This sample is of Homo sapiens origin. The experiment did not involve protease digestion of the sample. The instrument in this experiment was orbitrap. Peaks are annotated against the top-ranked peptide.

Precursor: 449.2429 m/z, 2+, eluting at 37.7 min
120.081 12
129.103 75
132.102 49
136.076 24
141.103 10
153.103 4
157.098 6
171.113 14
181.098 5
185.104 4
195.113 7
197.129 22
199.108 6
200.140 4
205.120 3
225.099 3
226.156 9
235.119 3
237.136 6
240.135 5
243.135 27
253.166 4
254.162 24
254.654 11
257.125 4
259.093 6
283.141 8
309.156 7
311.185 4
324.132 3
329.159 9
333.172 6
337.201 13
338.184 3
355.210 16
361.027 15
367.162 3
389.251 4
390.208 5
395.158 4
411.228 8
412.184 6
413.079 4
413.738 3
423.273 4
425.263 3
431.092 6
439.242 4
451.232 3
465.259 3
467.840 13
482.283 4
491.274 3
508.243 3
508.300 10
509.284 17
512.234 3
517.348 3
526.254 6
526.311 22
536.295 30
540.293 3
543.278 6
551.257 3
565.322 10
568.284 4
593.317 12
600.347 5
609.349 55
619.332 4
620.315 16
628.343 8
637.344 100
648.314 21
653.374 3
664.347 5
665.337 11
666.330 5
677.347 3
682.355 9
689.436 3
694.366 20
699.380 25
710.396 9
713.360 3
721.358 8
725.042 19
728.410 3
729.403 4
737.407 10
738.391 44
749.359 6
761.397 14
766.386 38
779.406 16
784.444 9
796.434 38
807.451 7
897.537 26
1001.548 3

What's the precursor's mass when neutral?
Subtract 1.00728 from the m/z and multiply the result by 2: 896.471 Da.

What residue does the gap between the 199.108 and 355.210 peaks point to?
The residue matching the gap of 156.102 is arginine (R), residue mass 156.101.

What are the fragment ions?
132.10 y1 | 543.28 y5 | 699.38 y6 | 796.43 y7 | 199.11 b2 | 355.21 b3 | 509.28 b5 | 637.34 b6 | 766.39 b7 | 243.14 y2-H2O | 526.25 y5-NH3 | 682.36 y6-NH3 | 779.41 y7-NH3 | 390.21 y7-NH3++ | 181.10 b2-H2O | 337.20 b3-H2O | 338.18 b3-NH3 | 491.27 b5-H2O | 619.33 b6-H2O | 620.32 b6-NH3 | 749.36 b7-NH3 | 171.11 a2 | 609.35 a6 | 738.39 a7 | 283.14 int(PGQ) | 311.19 int(RPG) | 412.18 int(PGQE) | 439.24 int(RPGQ) | 536.30 int(PRPGQ) | 665.34 int(PRPGQE)

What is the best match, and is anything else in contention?
TPRPGQEL
Match confidence: confident